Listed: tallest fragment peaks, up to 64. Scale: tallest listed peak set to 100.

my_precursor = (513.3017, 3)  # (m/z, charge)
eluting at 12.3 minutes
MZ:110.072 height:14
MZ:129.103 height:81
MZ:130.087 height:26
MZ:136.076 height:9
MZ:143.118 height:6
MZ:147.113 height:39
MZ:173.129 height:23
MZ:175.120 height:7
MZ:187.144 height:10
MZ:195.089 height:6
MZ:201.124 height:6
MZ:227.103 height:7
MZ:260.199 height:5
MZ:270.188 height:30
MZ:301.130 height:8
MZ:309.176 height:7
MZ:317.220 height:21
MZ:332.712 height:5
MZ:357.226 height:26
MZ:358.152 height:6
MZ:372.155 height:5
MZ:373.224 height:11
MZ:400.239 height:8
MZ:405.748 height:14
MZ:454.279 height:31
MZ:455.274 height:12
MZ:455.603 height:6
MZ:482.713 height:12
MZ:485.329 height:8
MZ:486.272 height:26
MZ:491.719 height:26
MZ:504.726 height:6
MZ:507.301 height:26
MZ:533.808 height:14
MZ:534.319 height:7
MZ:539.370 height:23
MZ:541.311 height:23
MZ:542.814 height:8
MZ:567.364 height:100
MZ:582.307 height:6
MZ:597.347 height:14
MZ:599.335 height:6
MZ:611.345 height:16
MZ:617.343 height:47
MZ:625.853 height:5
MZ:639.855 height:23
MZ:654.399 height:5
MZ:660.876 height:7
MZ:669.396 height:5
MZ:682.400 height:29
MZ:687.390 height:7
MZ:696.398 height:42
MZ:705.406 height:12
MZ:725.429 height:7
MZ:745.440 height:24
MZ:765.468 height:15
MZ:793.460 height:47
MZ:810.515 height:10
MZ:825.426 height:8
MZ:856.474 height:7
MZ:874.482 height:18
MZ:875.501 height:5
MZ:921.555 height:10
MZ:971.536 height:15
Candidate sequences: {"SIRPLPEKYHGLK": "high"}
PTMs: none; Formula: C71H116N20O18; Precursor error: +3.7 ppm; Explained intensity: 74%; Backbone bonds with an ion: 11 of 12; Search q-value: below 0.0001; From protein: Lysine--tRNA ligase (lysS, Q729H5); Species: Nitratidesulfovibrio vulgaris; Observed mass: 1536.883 Da; Residues the ladder does not order: S1-I2
Ion assignments: y1 147.113, y2 260.199, y3 317.220, y5 617.343, y5 2+ 309.176, y6 745.440, y6 2+ 373.224, y7 874.482, y8 971.536, y8 2+ 486.272, y11 2+ 669.396, b2 201.124, b3 357.226, b4 454.279, b5 567.364, b6 2+ 332.712, b7 793.460, b8 921.555, b9 2+ 542.814, b10 2+ 611.345, b11 2+ 639.855, b12 2+ 696.398, y1-H2O 129.103, y1-NH3 130.087, y7-H2O 856.474, y11-NH3 2+ 660.876, b9-H2O 2+ 533.808, b12-H2O 2+ 687.390, a2 173.129, a5 539.370, a7 765.468, precursor-H2O 3+ 507.301, int HG 195.089, int PE 227.103, int YH 301.130, int YHG 358.152, H immonium 110.072, Y immonium 136.076

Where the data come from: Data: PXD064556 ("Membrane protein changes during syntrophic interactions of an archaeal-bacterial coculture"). Species listed for the study: Nitratidesulfovibrio vulgaris str. Hildenborough and Methanococcus maripaludis S2. Proteins were cut into peptides with trypsin. Fragmentation by HCD; spectra measured on Orbitrap Exploris 480.